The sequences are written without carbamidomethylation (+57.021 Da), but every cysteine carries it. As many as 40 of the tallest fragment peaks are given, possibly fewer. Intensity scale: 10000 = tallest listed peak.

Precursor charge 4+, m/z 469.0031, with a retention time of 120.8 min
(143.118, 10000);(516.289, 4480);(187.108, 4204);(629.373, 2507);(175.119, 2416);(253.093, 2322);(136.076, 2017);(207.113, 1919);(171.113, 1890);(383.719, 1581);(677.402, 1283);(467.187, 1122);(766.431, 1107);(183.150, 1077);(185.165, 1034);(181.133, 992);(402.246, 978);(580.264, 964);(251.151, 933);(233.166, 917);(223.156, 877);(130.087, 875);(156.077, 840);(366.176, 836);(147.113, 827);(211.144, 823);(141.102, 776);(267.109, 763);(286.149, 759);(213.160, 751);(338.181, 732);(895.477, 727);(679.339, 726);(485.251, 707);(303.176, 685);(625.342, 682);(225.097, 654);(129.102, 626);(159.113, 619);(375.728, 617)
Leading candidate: GLDVDH(+15.99)LVIEHINVQR, likely
Precursor neutral mass: 1871.983 Da
Annotation: 143.118 [a(2)]; 171.113 [b(2)]; 175.119 [y(1)]; 185.165 [internal LV-CO]; 213.160 [internal LV]; 223.156 [internal HI-CO]; 251.151 [internal HI]; 267.109 [internal EH]; 286.149 [y(2)-NH3]; 303.176 [y(2)]; 383.719 [y(6)^2]; 402.246 [y(3)]; 516.289 [y(4)]; 629.373 [y(5)]; 766.431 [y(6)]; 895.477 [y(7)]

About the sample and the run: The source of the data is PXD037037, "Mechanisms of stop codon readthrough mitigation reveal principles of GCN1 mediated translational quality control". The study covers Caenorhabditis elegans and Homo sapiens. Worm lysates were used for GFP-Trap or UV-crosslinked biotinylated-probe mRNA pull-down. Bound proteins were digested on-bead with the iST kit (trypsin) and measured label-free on a Q Exactive HF. Proteolysis was carried out with trypsin. Fragmentation: HCD; instrument: Q Exactive HF.